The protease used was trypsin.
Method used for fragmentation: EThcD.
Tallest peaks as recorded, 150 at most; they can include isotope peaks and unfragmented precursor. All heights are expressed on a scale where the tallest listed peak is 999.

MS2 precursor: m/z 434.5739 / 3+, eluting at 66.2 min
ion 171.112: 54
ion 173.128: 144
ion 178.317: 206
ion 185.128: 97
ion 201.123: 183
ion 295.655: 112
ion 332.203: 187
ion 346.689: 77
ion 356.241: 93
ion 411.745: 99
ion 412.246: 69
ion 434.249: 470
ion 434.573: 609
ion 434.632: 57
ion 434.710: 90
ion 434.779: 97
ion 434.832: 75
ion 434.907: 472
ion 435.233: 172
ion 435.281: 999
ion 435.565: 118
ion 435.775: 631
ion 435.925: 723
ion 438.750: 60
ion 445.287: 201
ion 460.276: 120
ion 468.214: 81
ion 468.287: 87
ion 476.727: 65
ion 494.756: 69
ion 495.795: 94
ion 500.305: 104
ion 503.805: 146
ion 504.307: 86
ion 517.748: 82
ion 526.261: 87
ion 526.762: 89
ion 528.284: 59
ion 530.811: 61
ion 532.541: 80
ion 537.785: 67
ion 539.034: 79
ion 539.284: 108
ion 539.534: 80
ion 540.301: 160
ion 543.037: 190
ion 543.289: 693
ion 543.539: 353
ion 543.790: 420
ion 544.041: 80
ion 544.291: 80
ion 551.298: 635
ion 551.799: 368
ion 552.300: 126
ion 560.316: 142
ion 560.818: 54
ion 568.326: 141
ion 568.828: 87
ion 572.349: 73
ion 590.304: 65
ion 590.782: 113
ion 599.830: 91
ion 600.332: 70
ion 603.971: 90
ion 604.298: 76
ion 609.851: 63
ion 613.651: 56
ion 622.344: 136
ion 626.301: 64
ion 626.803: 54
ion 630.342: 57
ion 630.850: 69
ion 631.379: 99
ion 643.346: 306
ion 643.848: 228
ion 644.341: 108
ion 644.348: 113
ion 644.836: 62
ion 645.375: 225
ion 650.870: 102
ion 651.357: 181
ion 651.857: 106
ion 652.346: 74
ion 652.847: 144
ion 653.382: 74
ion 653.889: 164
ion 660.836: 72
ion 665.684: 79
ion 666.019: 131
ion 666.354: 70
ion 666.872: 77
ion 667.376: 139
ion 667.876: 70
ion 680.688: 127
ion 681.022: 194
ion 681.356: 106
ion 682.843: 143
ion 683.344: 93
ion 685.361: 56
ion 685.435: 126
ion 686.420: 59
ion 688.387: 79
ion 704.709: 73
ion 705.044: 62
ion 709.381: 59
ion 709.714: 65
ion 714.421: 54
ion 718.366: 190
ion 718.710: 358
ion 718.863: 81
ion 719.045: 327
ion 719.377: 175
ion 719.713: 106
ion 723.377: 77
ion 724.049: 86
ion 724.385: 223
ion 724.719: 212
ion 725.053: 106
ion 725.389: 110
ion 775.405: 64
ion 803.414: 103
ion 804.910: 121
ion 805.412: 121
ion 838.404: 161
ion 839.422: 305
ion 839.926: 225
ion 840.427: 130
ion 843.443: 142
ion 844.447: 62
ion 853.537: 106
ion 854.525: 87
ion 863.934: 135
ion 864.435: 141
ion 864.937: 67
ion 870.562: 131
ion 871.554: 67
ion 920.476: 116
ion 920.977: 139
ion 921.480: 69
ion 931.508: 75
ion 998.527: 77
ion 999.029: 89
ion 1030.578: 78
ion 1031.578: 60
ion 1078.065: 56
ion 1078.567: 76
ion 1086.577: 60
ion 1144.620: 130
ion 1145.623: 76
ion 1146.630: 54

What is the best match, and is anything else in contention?
SIIEDIDKVGGR (confidence 99%)

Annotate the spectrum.
y9++: 494.756
y10++: 551.298
z5: 500.305
z8: 843.443
z10++: 543.289
z11++: 599.830
b2: 201.123
c4: 460.276
c6: 688.387
c7: 803.414
c8: 931.508
c9: 1030.578
c11: 1144.620
z8+H: 844.447
z10+H: 1086.577
a2: 173.128
precursor+++: 434.573
precursor++: 651.357
z10++ isotope: 543.790
z10++ 2nd isotope: 544.291
y10++ isotope: 551.799
y10++ 2nd isotope: 552.300
z11++ isotope: 600.332
precursor++ isotope: 651.857
c9 isotope: 1031.578
c11 isotope: 1145.623
c11 2nd isotope: 1146.630

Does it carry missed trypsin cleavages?
The chain stayed uncut after K8, which makes 1.

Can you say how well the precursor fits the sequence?
The error is +0.9 ppm, given a calculated m/z of 434.5735.